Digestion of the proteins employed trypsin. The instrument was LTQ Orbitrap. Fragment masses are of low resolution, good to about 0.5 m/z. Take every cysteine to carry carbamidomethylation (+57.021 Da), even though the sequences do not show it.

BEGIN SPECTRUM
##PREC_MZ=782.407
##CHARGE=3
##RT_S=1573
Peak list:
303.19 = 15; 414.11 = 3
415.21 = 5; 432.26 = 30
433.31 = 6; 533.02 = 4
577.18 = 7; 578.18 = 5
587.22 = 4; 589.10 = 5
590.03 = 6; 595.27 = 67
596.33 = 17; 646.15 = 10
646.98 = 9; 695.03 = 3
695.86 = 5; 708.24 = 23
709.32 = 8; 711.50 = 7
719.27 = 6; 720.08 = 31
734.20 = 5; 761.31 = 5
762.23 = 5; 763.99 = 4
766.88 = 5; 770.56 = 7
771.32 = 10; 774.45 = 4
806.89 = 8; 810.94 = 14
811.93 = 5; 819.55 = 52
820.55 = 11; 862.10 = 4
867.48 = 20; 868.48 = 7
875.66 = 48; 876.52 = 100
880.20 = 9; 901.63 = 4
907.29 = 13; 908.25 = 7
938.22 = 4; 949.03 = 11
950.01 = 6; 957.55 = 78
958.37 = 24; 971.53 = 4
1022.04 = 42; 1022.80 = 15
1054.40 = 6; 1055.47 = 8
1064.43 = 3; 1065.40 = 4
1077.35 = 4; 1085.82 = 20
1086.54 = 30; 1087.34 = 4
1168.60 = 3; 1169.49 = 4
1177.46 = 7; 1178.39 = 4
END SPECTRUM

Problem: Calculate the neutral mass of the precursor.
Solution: The neutral mass is 2344.199 Da, from (m/z − 1.00728) × 3.

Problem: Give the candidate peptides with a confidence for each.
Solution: {"AGFQPIHLAEINFQALYEQR": "confident"}

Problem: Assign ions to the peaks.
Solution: y2 at 303.19, y3-H2O at 414.11, y3-NH3 at 415.21, y3 at 432.26, y3 iso1 at 433.31, y4-H2O at 577.18, y4 at 595.27, b12 2+ at 646.15, y5 at 708.24, y5 iso1 at 709.32, b13 2+ at 720.08, y6-H2O at 761.31, b15 2+ at 819.55, b16 2+ at 875.66, y7 at 907.29, y7 iso1 at 908.25, b17 2+ at 957.55, y16 2+ at 971.53, b18 2+ at 1022.04, y8 at 1054.40, b10 at 1064.43, b19 2+ at 1086.54, y9 at 1168.60